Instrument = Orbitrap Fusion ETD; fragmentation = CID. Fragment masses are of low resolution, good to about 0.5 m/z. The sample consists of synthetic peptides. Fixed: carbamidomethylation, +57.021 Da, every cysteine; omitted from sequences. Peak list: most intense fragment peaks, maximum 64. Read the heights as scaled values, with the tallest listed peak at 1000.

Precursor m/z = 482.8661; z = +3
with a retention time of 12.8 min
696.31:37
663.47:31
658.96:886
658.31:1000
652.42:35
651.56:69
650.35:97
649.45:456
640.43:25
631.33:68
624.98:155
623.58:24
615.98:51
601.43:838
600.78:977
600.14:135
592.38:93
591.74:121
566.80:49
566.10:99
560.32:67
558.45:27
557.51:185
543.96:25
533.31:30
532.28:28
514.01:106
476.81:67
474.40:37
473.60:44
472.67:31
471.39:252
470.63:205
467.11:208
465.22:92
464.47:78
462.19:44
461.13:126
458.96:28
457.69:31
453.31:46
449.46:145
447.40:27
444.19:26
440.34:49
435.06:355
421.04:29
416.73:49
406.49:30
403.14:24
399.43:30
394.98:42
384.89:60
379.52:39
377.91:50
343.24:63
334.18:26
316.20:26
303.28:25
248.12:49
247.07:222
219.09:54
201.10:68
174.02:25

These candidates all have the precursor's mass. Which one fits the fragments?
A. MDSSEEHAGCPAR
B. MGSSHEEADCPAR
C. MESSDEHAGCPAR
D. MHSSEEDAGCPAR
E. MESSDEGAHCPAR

Best fit: A

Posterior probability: 99%
Identified fragments: a2 = 219.09 | b2 = 247.07 | b3 = 334.18 | y3 = 343.24 | b8-H2O^2 = 435.06 | y8^2 = 449.46 | y9^2 = 514.01 | y10^2 = 557.51 | y5 = 560.32 | y11^2 = 600.78 | b11^2 = 601.43 | y6 = 631.33 | y12-H2O^2 = 649.45 | y12^2 = 658.31